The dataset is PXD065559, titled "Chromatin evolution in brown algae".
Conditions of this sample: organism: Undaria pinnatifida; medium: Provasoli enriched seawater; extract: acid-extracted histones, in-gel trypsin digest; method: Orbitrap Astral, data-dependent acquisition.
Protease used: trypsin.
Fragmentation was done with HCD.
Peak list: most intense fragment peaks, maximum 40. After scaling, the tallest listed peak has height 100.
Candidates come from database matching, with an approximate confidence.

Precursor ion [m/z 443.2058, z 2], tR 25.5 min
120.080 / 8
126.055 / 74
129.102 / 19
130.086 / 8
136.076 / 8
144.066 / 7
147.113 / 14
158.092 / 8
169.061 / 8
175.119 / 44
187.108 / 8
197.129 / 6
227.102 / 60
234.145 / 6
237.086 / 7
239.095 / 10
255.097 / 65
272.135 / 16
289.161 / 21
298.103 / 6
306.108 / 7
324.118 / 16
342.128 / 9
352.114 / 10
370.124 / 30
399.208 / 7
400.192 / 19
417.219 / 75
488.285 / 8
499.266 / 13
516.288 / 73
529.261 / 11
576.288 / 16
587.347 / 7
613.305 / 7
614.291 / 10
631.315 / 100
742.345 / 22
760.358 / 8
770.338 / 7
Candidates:
#1 (fo)-PEDVQNR (confidence 0.90)
Modified residues: formylation on the N-terminus; Chemical formula: C35H56N12O15; Share of listed intensity explained: 79%; Bonds covered: 6 of 6; Protein match: Ribulose bisphosphate carboxylase large chain (rbcL, A0A6B7IIP2); Position in protein: 2-8
Ions assigned:
120.080 / 8 <?>
126.055 / 74 <b1>
129.102 / 19 <?>
130.086 / 8 <?>
136.076 / 8 <?>
144.066 / 7 <?>
147.113 / 14 <?>
158.092 / 8 <y1-NH3>
169.061 / 8 <?>
175.119 / 44 <y1>
187.108 / 8 <?>
197.129 / 6 <?>
227.102 / 60 <a2>
234.145 / 6 <?>
237.086 / 7 <b2-H2O>
239.095 / 10 <?>
255.097 / 65 <b2>
272.135 / 16 <y2-NH3>
289.161 / 21 <y2>
298.103 / 6 <?>
306.108 / 7 <?>
324.118 / 16 <?>
342.128 / 9 <a3>
352.114 / 10 <b3-H2O>
370.124 / 30 <b3>
399.208 / 7 <y3-H2O>
400.192 / 19 <y3-NH3>
417.219 / 75 <y3>
488.285 / 8 <?>
499.266 / 13 <y4-NH3>
516.288 / 73 <y4>
529.261 / 11 <?>
576.288 / 16 <?>
587.347 / 7 <?>
613.305 / 7 <y5-H2O>
614.291 / 10 <y5-NH3>
631.315 / 100 <y5>
742.345 / 22 <y6-H2O>
760.358 / 8 <y6>
770.338 / 7 <?>